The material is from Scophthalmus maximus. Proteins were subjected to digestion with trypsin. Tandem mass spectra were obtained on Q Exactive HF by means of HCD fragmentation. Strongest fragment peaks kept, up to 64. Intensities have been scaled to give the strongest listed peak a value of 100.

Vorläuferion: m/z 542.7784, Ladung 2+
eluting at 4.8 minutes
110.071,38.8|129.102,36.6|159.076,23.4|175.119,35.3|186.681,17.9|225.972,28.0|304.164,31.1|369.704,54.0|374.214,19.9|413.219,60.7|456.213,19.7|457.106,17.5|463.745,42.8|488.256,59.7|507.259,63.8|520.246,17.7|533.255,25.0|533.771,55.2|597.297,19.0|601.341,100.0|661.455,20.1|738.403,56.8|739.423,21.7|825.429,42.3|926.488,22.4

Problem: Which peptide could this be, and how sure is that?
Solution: ASTSHLNQAR
Conf.: high

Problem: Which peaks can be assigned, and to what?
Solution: {"y5": 601.341, "y9++": 507.259, "y7++": 413.219, "y4": 488.256, "y6": 738.403, "precursor-H2O++": 533.771, "y6++": 369.704, "y8++": 463.745, "y7": 825.429, "H immonium": 110.071, "y1": 175.119, "b2": 159.076, "y8": 926.488, "y3": 374.214, "b6": 597.297}

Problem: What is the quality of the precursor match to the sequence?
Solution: +0.1 ppm, based on a calculated m/z of 542.7783.

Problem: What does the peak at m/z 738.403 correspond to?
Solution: The peak at m/z 738.403 is assigned to y6, which represents the last 6 residues (HLNQAR), charge 1+.